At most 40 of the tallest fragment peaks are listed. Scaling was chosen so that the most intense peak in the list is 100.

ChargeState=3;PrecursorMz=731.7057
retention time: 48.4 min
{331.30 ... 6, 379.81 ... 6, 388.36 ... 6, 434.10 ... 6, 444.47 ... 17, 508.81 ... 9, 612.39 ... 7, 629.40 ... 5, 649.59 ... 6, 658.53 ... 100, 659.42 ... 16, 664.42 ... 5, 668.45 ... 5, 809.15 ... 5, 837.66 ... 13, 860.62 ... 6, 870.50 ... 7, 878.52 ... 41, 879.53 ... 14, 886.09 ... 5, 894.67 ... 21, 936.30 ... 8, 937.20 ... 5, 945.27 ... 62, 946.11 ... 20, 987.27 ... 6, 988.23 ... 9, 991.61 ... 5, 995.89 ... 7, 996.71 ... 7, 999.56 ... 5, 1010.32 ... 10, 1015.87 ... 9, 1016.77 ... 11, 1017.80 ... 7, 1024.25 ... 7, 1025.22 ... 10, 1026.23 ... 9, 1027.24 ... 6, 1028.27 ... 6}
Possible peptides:
  (itraq8)-TNGSVDLGEEEEAARGVR (prob. 0.99)
Formula: C82[13C]7H149N28[15N]O35 | Calculated monoisotopic mass: 2192.0976 Da | Explained intensity: 52% | Bonds covered: 11 of 17 | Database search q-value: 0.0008 | Protein: 55 kDa erythrocyte membrane protein (Mpp1, Q6F6B2) | Protein positions: 54-71 | Residues the ladder does not order: G3-S4, V5-D6, G8-E9, A13-R15, G16-V17
Peak labels: 658.53: y(12)²⁺; 878.52: b(6); 894.67: y(17)²⁺; 444.47: y(8)²⁺; 879.53: b(6) iso1; 837.66: y(16)²⁺; 1010.32: b(17)²⁺; 508.81: y(9)²⁺; 870.50: y(8)-NH3; 612.39: y(6)-NH3; 379.81: y(7)²⁺; 331.30: y(3); 991.61: b(7); 664.42: b(4); 629.40: y(6)

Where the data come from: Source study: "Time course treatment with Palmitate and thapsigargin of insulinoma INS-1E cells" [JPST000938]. The sample was obtained from Rattus rattus. Peptides were generated by digestion with trypsin. Spectra were acquired by CID fragmentation; the instrument was LTQ Orbitrap Velos. Low-resolution MS/MS; allow 0.5 m/z on fragment masses.